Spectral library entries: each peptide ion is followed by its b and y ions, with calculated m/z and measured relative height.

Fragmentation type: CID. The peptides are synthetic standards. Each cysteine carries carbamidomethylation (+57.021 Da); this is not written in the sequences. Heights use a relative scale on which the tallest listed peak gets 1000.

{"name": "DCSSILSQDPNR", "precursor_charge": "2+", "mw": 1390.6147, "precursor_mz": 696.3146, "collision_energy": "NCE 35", "m_z": [276.06, 289.16, 363.10, 386.21, 415.21, 450.13, 501.24, 515.27, 558.79, 563.21, 629.30, 638.80, 676.30, 716.33, 763.33, 829.42, 891.39, 942.50, 1006.41, 1029.53, 1103.47, 1116.56, 1217.51], "intensity": [85, 8, 45, 472, 3, 45, 628, 24, 19, 211, 240, 61, 471, 1000, 111, 930, 229, 157, 286, 131, 5, 178, 53], "assignment": ["b2", "y2", "b3", "y3", "y7(2+)", "b4", "y4", "y9(2+)", "y10(2+)", "b5", "y5", "y11(2+)", "b6", "y6", "b7", "y7", "b8", "y8", "b9", "y9", "b10", "y10", "b11"]}

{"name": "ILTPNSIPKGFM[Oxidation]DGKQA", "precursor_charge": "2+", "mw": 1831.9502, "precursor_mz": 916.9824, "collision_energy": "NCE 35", "m_z": [328.22, 346.21, 403.23, 425.28, 511.31, 518.26, 539.32, 547.77, 584.84, 604.31, 626.35, 647.83, 658.36, 665.29, 739.43, 744.38, 753.37, 803.90, 808.43, 812.36, 836.49, 860.44, 869.38, 872.46, 964.58, 997.48, 1021.60, 1094.53, 1168.67, 1207.61, 1294.65, 1315.71, 1408.69, 1430.73, 1487.76, 1505.74, 1606.79, 1615.85], "intensity": [35, 10, 77, 13, 15, 21, 16, 9, 13, 10, 53, 47, 17, 25, 138, 176, 1000, 543, 465, 20, 31, 83, 175, 749, 13, 18, 11, 806, 51, 62, 65, 84, 10, 153, 12, 101, 11, 56], "assignment": ["b3", "y3", "y4", "b4", "b10(2+)", "y5", "b5", "y10(2+)", "b11(2+)", "y11(2+)", "b6", "y12(2+)", "b12(2+)", "y6", "b7", "b14(2+)", "y14(2+)", "y15(2+)", "b15(2+)", "y7", "b8", "y16(2+)", "y8", "b16(2+)", "b9", "y9", "b10", "y10", "b11", "y11", "y12", "b12", "y13", "b13", "b14", "y14", "y15", "b15"]}

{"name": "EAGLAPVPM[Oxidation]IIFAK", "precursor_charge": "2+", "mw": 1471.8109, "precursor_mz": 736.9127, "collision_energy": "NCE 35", "m_z": [218.15, 258.11, 365.22, 371.19, 418.24, 442.23, 478.30, 516.30, 539.28, 551.82, 591.39, 608.36, 636.87, 638.35, 672.39, 835.47, 882.44, 934.54, 995.52, 1031.60, 1102.63, 1108.61, 1215.72, 1255.68, 1272.74, 1326.71, 1343.78], "intensity": [4, 9, 21, 39, 4, 171, 12, 40, 4, 83, 5, 6, 18, 52, 3, 153, 2, 8, 9, 1000, 168, 22, 4, 16, 2, 21, 1], "assignment": ["y2", "b3", "y3", "b4", "y7(2+)", "b5", "y4", "y9(2+)", "b6", "y10(2+)", "y5", "y11(2+)", "y12(2+)", "b7", "y13(2+)", "y7", "b9", "y8", "b10", "y9", "y10", "b11", "y11", "b12", "y12", "b13", "y13"]}

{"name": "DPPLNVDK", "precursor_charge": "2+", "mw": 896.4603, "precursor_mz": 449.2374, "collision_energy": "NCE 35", "m_z": [147.11, 213.09, 238.13, 262.14, 294.67, 310.14, 343.20, 361.21, 391.72, 423.22, 475.25, 537.27, 588.34, 636.34, 685.39, 751.36, 782.44], "intensity": [14, 203, 1, 26, 1, 31, 389, 10, 203, 35, 52, 9, 59, 25, 1000, 37, 1], "assignment": ["y1", "b2", "y4(2+)", "y2", "y5(2+)", "b3", "y6(2+)", "y3", "y7(2+)", "b4", "y4", "b5", "y5", "b6", "y6", "b7", "y7"]}

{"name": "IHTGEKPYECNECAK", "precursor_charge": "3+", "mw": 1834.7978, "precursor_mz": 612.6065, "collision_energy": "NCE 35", "m_z": [176.60, 189.59, 205.11, 218.15, 251.15, 254.12, 311.14, 333.68, 352.20, 378.18, 382.21, 391.15, 409.22, 455.67, 463.74, 507.22, 528.26, 537.20, 538.26, 585.73, 608.28, 621.27, 649.78, 665.30, 666.36, 714.30, 729.82, 742.81, 763.41, 781.30, 793.33, 845.35, 861.86, 910.34, 926.47, 1055.52, 1073.40, 1170.46, 1215.55, 1298.55, 1329.59, 1427.59, 1458.63, 1484.61], "intensity": [1, 1, 3, 5, 227, 1, 1, 2, 25, 18, 3, 9, 2, 7, 3, 6, 6, 1, 7, 41, 2, 12, 50, 4, 7, 10, 9, 310, 1, 43, 1000, 32, 15, 21, 2, 2, 7, 59, 1, 2, 1, 1, 1, 1], "assignment": ["b3(2+)", "y3(2+)", "b4(2+)", "y2", "b2", "y4(2+)", "y5(2+)", "b6(2+)", "b3", "y3", "b7(2+)", "y6(2+)", "b4", "y7(2+)", "b8(2+)", "y4", "b9(2+)", "y8(2+)", "b5", "y9(2+)", "b10(2+)", "y5", "y10(2+)", "b11(2+)", "b6", "y11(2+)", "b12(2+)", "y12(2+)", "b7", "y6", "y13(2+)", "b14(2+)", "y14(2+)", "y7", "b8", "b9", "y8", "y9", "b10", "y10", "b11", "y11", "b12", "y12"]}

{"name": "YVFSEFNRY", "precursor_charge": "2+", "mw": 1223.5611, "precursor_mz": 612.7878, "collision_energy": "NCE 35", "m_z": [182.08, 263.14, 300.15, 338.18, 408.19, 410.21, 452.23, 481.72, 497.24, 522.25, 531.26, 599.29, 626.28, 728.34, 773.35, 815.37, 887.39, 962.44, 1043.49, 1061.51], "intensity": [15, 338, 2, 52, 4, 106, 151, 210, 44, 213, 12, 390, 83, 189, 43, 386, 20, 1000, 64, 18], "assignment": ["y1", "b2", "y4(2+)", "y2", "y6(2+)", "b3", "y3", "y7(2+)", "b4", "b8(2+)", "y8(2+)", "y4", "b5", "y5", "b6", "y6", "b7", "y7", "b8", "y8"]}

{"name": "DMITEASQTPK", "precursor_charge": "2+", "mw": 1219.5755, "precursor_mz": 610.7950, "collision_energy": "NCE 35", "m_z": [244.17, 247.07, 280.66, 316.17, 345.21, 360.16, 380.70, 431.22, 461.21, 473.27, 487.76, 553.28, 560.30, 590.25, 631.34, 661.29, 748.32, 760.38, 861.43, 876.38, 974.52, 977.42, 1074.48, 1105.56], "intensity": [119, 248, 1, 3, 361, 235, 2, 17, 154, 122, 246, 16, 367, 125, 426, 229, 106, 308, 1000, 270, 230, 241, 7, 1], "assignment": ["y2", "b2", "y5(2+)", "y6(2+)", "y3", "b3", "y7(2+)", "y8(2+)", "b4", "y4", "y9(2+)", "y10(2+)", "y5", "b5", "y6", "b6", "b7", "y7", "y8", "b8", "y9", "b9", "b10", "y10"]}

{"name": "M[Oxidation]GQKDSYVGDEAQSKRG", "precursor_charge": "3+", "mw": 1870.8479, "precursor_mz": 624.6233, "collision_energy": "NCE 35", "m_z": [205.06, 224.14, 231.11, 232.14, 288.17, 288.63, 323.69, 332.14, 333.12, 360.24, 388.21, 413.67, 445.72, 447.27, 461.22, 463.21, 474.23, 491.72, 523.76, 549.23, 575.33, 576.24, 605.30, 613.75, 646.36, 648.81, 649.27, 663.28, 706.33, 713.30, 770.37, 775.41, 820.86, 826.34, 834.40, 862.91, 890.43, 925.41, 947.45, 982.43, 1046.52, 1097.46, 1209.59, 1226.50, 1296.62, 1297.54, 1411.64, 1425.60, 1512.63], "intensity": [33, 20, 2, 99, 44, 44, 399, 19, 123, 138, 543, 91, 156, 691, 37, 69, 580, 58, 449, 324, 768, 424, 326, 102, 685, 620, 620, 165, 524, 44, 503, 352, 40, 873, 117, 178, 270, 364, 1000, 95, 76, 418, 13, 93, 15, 46, 3, 7, 2], "assignment": ["b2", "y4(2+)", "b4(2+)", "y2", "y5(2+)", "b5(2+)", "y6(2+)", "b6(2+)", "b3", "y3", "y7(2+)", "b7(2+)", "y8(2+)", "y4", "b4", "b8(2+)", "y9(2+)", "b9(2+)", "y10(2+)", "b10(2+)", "y5", "b5", "y11(2+)", "b11(2+)", "y6", "y12(2+)", "b12(2+)", "b6", "y13(2+)", "b13(2+)", "y14(2+)", "y7", "b15(2+)", "b7", "y15(2+)", "y16(2+)", "y8", "b8", "y9", "b9", "y10", "b10", "y11", "b11", "y12", "b12", "y13", "b13", "b14"]}